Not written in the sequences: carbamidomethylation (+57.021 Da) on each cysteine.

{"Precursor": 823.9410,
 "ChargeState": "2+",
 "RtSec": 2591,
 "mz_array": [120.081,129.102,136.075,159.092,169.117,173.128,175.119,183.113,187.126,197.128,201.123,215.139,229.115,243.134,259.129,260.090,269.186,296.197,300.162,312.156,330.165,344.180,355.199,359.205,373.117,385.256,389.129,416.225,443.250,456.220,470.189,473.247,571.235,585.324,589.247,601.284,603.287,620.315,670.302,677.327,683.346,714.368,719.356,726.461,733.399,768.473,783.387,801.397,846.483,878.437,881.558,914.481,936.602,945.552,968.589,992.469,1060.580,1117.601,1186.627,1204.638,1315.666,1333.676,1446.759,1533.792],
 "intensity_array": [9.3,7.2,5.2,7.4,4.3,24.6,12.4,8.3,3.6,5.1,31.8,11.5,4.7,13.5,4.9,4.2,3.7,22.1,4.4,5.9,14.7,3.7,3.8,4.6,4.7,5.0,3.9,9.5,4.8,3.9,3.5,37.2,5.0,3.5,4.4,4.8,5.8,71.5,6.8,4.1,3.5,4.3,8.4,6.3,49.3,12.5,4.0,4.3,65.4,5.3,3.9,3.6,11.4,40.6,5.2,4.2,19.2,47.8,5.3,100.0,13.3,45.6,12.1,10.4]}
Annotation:
120.08 F immonium
173.13 a2
175.12 y1
183.11 b2-H2O
201.12 b2
215.14 internal-LE-CO
243.13 internal-LE
260.09 internal-SGD
296.20 b3-H2O
312.16 internal-SLE-H2O
330.17 internal-SLE
359.21 y3
389.13 internal-ESGD
416.23 y4
443.25 b4
456.22 y5-NH3
473.25 y5
603.29 y6-NH3
620.32 y6
733.40 y7
783.39 b8-H2O
801.40 b8
846.48 y8
914.48 b9
945.55 y9
1060.58 y10
1117.60 y11
1186.63 y12-H2O
1204.64 y12
1315.67 y13-H2O
1333.68 y13
1446.76 y14
1533.79 y15
Peptide candidates: {"ISLESGDVLIFGGPSR": 0.99}
Formula: C73H119N19O24; Calculated mass: 1645.8675 Da; Mass error: -0.1 ppm; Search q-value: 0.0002; Source protein: Fe2OG dioxygenase domain-containing protein (LOC112293566, A0A2K1J6J3); Order not fixed by the main ion series: P14-S15

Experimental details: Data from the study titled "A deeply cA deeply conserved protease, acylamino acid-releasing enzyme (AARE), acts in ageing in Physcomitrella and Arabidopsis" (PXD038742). Sample details: organism: Physcomitrella patens. Proteins were proteolysed with trypsin. Source instrument: Q Exactive.